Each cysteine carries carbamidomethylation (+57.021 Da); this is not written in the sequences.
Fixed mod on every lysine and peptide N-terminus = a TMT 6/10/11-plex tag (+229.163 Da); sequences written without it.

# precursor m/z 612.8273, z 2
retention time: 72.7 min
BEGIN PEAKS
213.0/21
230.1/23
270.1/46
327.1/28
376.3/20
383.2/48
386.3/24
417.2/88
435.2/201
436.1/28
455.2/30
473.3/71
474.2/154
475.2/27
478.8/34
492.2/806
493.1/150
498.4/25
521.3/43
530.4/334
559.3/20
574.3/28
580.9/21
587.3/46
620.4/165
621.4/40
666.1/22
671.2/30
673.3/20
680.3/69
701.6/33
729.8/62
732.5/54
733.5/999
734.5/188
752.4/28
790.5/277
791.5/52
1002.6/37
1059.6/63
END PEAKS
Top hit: VGSFIGPDGF
How sure: confident, 99%
Formula: C55[13C]4H86N11[15N]O16 | Calculated mass: 1223.6389 Da | Matched intensity: 78% | Cleavages seen: 7 of 9 | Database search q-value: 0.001 | From protein: High light inducible protein (PCAL00307_LOCUS19234, A0A7S4A4Z1) | Protein's organism: Pelagomonas calceolata | Measured neutral mass: 1223.640 Da | Order not fixed by the main ion series: V1-G2, P7-D8
Matched peaks: 733.5 -> b5, 492.2 -> y5, 790.5 -> b6, 435.2 -> y4, 734.5 -> b5 isotope, 620.4 -> b4, 474.2 -> y5-H2O, 493.1 -> y5 isotope, 417.2 -> y4-H2O, 473.3 -> b3, 1059.6 -> b9, 791.5 -> b6 isotope, 587.3 -> y6-H2O, 621.4 -> b4 isotope, 1002.6 -> b8, 455.2 -> b3-H2O, 436.1 -> y4 isotope, 752.4 -> y7, 475.2 -> y5-H2O isotope, 386.3 -> b2

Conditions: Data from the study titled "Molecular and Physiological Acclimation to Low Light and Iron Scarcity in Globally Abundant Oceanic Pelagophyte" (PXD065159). The origin of the sample is Pelagomonas calceolata. Sample conditions: strain: CCMP1756; material: cells; medium: Aquil synthetic seawater; mixed conditions: iron replete, deplete and resupply at high and low light, day and night, plus pooled reference; fraction: 10. Protein cleavage by trypsin. Fragmentation by CID; spectra measured on LTQ Orbitrap Velos. Expect fragment mass errors of up to 0.5 m/z.